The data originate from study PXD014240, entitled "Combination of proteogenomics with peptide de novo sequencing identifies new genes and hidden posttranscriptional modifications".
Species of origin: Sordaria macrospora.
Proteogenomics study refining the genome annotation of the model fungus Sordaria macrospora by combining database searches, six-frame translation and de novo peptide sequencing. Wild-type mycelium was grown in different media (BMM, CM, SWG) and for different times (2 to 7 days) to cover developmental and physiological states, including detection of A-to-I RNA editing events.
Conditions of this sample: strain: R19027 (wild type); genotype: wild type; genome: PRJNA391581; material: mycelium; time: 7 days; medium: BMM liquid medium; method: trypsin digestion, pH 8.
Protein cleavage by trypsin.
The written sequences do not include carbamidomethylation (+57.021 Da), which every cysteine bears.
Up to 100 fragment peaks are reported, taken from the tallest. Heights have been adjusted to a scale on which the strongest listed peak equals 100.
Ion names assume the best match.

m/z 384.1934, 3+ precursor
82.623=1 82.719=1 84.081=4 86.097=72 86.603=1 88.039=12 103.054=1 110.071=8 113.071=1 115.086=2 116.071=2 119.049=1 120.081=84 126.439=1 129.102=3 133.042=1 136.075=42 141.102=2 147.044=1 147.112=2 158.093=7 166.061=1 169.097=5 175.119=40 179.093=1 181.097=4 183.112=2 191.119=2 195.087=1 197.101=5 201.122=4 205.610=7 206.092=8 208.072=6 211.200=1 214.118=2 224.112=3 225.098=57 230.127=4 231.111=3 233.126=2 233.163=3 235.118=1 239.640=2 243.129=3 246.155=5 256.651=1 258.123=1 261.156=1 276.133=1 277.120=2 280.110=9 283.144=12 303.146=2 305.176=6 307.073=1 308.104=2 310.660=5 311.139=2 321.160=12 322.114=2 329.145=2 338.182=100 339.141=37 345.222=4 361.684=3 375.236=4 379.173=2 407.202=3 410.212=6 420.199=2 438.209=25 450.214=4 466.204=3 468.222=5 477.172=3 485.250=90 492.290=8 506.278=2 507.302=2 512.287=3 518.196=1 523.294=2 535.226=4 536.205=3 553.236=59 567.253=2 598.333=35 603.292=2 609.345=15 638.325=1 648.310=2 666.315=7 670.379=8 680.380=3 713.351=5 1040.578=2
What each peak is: 175.119 (y1 +R) | 338.182 (y2 +Y) | 485.250 (y3 +F) | 243.129 (y3^2+) | 598.333 (y4 +L) | 225.098 (b2 +SH) | 339.141 (b3 +N) | 438.209 (b4 +V) | 553.236 (b5 +D) | 277.120 (b5^2+) | 666.315 (b6 +L) | 407.202 (b7^2+ +F) | 158.093 (y1-17) | 468.222 (y3-17) | 322.114 (b3-17) | 420.199 (b4-18) | 535.226 (b5-18) | 536.205 (b5-17) | 648.310 (b6-18) | 197.101 (a2) | 410.212 (a4) | 638.325 (a6) | 214.118 (NV internal) | 283.144 (FY-28 internal) | 311.139 (FY internal) | 329.145 (NVD internal) | 466.204 (HNVD internal) | 86.097 (Imm-L/I) | 88.039 (Imm-D) | 110.071 (Imm-H) | 120.081 (Imm-F) | 136.075 (Imm-Y)
ID: SHNVDLFYR
Probability correct: 99%
Modifications: none
Molecular formula: C52H75N15O15
Precursor mass error: +1.4 ppm
Matched intensity: 78%
Cleavages seen: 7 of 8
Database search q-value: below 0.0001
Order not shown by the fragments: S1-H2